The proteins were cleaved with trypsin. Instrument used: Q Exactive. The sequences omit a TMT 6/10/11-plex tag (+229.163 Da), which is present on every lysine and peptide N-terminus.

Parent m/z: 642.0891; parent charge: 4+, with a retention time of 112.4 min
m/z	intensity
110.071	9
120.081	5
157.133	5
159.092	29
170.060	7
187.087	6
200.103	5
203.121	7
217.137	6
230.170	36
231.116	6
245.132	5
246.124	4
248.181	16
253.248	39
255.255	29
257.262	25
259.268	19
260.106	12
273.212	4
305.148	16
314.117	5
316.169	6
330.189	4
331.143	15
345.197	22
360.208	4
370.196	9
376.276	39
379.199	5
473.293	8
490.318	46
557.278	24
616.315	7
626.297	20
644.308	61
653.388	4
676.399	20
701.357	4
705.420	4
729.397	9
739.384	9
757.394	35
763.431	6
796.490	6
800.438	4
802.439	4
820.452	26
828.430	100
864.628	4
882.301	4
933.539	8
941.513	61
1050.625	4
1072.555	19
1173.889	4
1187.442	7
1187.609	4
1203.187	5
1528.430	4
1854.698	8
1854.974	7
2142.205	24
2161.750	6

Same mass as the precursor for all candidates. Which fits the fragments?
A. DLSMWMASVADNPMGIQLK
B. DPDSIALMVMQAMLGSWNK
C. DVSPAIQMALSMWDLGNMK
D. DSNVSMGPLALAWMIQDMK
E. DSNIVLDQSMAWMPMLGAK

Choice B (DPDSIALMVMQAMLGSWNK). b and y ions that find a matching peak: 2 for A, 13 for B, 2 for C, 2 for D and 2 for E.

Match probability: 0.99
Peak assignments:
159.09 → imm. W
200.10 → int(QA)
203.12 → int(MV-CO)
217.14 → int(LM-CO)
230.17 → intact tag
231.12 → int(MV)
245.13 → int(LM)
260.11 → int(MQ)
316.17 → int(ALM)
330.19 → y3-NH3++
331.14 → int(MQA)
345.20 → b1+
376.28 → y1+
473.29 → y2-NH3+
490.32 → y2+
557.28 → b3+
616.32 → a4+
626.30 → b4-H2O+
644.31 → b4+
676.40 → y3+
729.40 → a5+
739.38 → b5-H2O+
757.39 → b5+
763.43 → y4+
800.44 → a6+
802.44 → y5-H2O+
820.45 → y5+
828.43 → b6+
933.54 → y6+
941.51 → b7+
1072.56 → b8+